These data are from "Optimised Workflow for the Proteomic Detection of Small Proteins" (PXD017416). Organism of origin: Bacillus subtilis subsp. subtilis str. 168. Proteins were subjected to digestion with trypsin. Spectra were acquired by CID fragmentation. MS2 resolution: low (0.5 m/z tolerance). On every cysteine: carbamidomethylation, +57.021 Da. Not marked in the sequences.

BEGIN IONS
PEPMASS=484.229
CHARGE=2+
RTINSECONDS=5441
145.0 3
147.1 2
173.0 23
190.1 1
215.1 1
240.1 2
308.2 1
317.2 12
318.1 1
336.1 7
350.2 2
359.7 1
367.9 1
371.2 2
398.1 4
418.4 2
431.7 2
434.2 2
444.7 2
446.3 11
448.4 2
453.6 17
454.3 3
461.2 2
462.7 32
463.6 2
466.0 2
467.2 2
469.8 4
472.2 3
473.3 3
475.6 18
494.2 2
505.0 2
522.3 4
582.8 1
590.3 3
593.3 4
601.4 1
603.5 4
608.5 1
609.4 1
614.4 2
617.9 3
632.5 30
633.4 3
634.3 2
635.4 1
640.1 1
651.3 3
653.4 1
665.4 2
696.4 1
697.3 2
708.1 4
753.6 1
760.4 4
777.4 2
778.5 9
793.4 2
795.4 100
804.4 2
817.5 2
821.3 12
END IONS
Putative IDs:
1) (carb)-EYWEGLK, high
Modifications: carbamylation on the N-terminus
Molecular formula: C45H62N10O14
Calculated monoisotopic mass: 966.4447 Da
Matched intensity: 57%
Protein: Foldase protein PrsA (prsA, P24327)
Residues: 128-134
Precursor neutral mass: 966.443 Da
Marked peaks: 317.2 = y3, 446.3 = y4, 632.5 = y5, 795.4 = y6, 173.0 = b1, 336.1 = b2, 522.3 = b3, 651.3 = b4, 708.1 = b5, 821.3 = b6, 614.4 = y5-H2O, 778.5 = y6-NH3, 145.0 = a1